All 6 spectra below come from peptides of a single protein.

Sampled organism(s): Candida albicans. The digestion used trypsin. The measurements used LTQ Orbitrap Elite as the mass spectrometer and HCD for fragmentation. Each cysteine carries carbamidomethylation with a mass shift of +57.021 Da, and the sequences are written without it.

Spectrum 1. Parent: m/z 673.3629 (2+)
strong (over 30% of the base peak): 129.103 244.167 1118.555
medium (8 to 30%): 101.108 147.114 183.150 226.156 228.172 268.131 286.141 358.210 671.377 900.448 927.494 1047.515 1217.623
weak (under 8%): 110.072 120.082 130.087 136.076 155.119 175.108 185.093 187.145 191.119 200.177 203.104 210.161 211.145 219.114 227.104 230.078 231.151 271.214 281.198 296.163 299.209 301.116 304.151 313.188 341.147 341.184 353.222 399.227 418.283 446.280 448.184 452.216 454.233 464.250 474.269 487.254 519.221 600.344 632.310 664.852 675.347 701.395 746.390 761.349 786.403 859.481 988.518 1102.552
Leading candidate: KVAFNDALENPK [confident, 99%]
Explained peaks: 101.108: a1, 120.082: F immonium, 129.103: y1-H2O, 130.087: y1-NH3, 147.114: y1, 191.119: int AF-CO, 200.177: a2, 210.161: b2-H2O, 211.145: b2-NH3, 219.114: int AF, 226.156: y2-H2O, 228.172: b2, 230.078: int ND, 244.167: y2, 271.214: a3, 281.198: b3-H2O, 299.209: b3, 301.116: int NDA, 341.147: int ENP, 341.184: y3-NH3, 358.210: y3, 418.283: a4, 446.280: b4, 448.184: int AFND, 454.233: int LENP, 487.254: y4, 600.344: y5, 664.852: precursor-NH3 2+, 671.377: y6, 675.347: b6, 746.390: b7, 786.403: y7, 900.448: y8, 988.518: b9, 1047.515: y9, 1102.552: b10, 1118.555: y10, 1217.623: y11

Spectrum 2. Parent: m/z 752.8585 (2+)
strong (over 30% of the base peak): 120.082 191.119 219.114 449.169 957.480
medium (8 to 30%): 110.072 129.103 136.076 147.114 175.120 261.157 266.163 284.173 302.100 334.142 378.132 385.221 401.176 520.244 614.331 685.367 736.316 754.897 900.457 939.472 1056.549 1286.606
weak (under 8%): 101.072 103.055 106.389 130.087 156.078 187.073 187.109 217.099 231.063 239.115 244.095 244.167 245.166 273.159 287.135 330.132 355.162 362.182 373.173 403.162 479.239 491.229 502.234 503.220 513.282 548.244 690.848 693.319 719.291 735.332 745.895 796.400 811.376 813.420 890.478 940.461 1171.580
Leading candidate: FADDVGSQATQTHK [confident, 99%]
Explained peaks: 101.072: Q immonium, 110.072: H immonium, 120.082: F immonium, 129.103: y1-H2O, 130.087: y1-NH3, 147.114: y1, 187.073: int AD, 191.119: a2, 219.114: b2, 231.063: int DD, 239.115: int TH, 266.163: y2-H2O, 284.173: y2, 287.135: int SQA, 302.100: int ADD, 330.132: int DDV, 334.142: b3, 385.221: y3, 449.169: b4, 479.239: y9 2+, 513.282: y4, 520.244: a5, 548.244: b5, 614.331: y5, 685.367: y6, 796.400: y7-NH3, 813.420: y7, 900.457: y8, 939.472: y9-H2O, 940.461: y9-NH3, 957.480: y9, 1056.549: y10, 1171.580: y11, 1286.606: y12

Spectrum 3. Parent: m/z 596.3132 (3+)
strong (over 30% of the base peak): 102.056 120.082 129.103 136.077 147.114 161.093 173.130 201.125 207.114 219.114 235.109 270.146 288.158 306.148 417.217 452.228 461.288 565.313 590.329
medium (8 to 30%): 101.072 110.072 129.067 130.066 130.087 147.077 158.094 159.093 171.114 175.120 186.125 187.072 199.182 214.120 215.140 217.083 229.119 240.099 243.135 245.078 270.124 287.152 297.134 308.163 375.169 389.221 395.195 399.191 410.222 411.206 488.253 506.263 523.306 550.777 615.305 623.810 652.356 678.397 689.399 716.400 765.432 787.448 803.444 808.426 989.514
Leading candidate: QWLIEQGENVEGTRK [confident, 99%]
Explained peaks: 101.072: a1, 102.056: E immonium, 129.103: y1-H2O, 130.087: y1-NH3, 147.114: y1, 159.093: W immonium, 287.152: a2, 297.134: b2-H2O, 410.222: b3-H2O, 411.206: b3-NH3, 461.288: y4, 523.306: b4-H2O, 550.777: y10-NH3 2+, 590.329: y5, 623.810: y11 2+, 652.356: b5-H2O, 689.399: y6, 803.444: y7, 989.514: y9

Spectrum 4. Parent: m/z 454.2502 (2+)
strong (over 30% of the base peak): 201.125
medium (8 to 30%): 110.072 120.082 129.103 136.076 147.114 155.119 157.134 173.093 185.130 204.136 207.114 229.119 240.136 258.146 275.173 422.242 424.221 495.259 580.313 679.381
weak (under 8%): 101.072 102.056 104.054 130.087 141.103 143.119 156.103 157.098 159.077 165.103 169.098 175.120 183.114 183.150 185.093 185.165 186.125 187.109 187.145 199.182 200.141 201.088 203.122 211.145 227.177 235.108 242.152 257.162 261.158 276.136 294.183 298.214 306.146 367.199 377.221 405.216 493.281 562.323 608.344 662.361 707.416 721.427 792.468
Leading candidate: DIVSAFQK [confident, 99%]
Explained peaks: 101.072: Q immonium, 120.082: F immonium, 129.103: y1-H2O, 130.087: y1-NH3, 147.114: y1, 159.077: int SA, 169.098: int VS-H2O, 187.109: int VS, 201.125: a2, 229.119: b2, 257.162: y2-H2O, 258.146: y2-NH3, 275.173: y2, 276.136: int FQ, 306.146: int SAF, 405.216: y3-NH3, 422.242: y3, 493.281: y4, 580.313: y5, 662.361: y6-NH3, 679.381: y6, 792.468: y7

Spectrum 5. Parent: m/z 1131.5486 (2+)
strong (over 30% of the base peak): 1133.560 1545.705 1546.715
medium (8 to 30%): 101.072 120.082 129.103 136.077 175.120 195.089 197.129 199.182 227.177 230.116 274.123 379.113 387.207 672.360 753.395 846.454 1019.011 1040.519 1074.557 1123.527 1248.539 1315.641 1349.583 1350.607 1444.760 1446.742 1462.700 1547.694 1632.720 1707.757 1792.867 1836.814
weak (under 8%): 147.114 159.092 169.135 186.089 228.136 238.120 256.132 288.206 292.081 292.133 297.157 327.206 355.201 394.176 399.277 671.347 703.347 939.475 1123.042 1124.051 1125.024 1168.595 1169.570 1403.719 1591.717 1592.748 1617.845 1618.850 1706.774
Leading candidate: KGQIEDEFFQTWSYSQLR [confident, 99%]
Explained peaks: 101.072: Q immonium, 120.082: F immonium, 136.077: Y immonium, 159.092: W immonium, 175.120: y1, 288.206: y2, 297.157: b3-NH3, 671.347: b6, 753.395: y6, 939.475: y7, 1040.519: y8, 1123.042: precursor-NH3 2+, 1168.595: y9, 1315.641: y10, 1462.700: y11, 1706.774: y13

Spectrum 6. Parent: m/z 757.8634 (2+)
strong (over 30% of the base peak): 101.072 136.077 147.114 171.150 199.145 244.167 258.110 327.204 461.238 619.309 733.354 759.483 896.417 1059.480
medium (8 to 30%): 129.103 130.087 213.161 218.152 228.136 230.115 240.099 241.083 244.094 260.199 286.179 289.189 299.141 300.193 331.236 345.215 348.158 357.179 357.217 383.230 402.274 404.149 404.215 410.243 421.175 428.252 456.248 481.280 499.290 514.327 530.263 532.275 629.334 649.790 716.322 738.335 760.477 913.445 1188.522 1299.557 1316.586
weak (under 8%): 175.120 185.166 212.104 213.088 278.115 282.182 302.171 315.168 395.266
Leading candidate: VVQEYYNSAGDAAK [confident, 99%]
Explained peaks: 101.072: Q immonium, 129.103: y1-H2O, 130.087: y1-NH3, 136.077: Y immonium, 147.114: y1, 171.150: a2, 199.145: b2, 218.152: y2, 228.136: int VQ, 230.115: int QE-CO, 240.099: int QE-H2O, 244.094: int AGD, 258.110: int QE, 278.115: int YN, 289.189: y3, 327.204: b3, 357.179: int VQE, 404.215: y4, 421.175: int QEY, 428.252: a4, 456.248: b4, 461.238: y5, 532.275: y6, 619.309: b5, 649.790: y12-H2O 2+, 716.322: y8-NH3, 733.354: y8, 896.417: b7, 1059.480: y10, 1188.522: y11, 1299.557: y12-NH3, 1316.586: y12

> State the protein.
Meiotic sister chromatid recombination protein 1 (CAALFM_CR09140CA, A0A1D8PTW2).

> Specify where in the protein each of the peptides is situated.
KVAFNDALENPK (38-49), KGQIEDEFFQTWSYSQLR (227-244), QWLIEQGENVEGTRK (382-396), DIVSAFQK (397-404), VVQEYYNSAGDAAK (461-474), FADDVGSQATQTHK (633-646).

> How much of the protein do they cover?
Sequence coverage: 81/788 residues, 10%.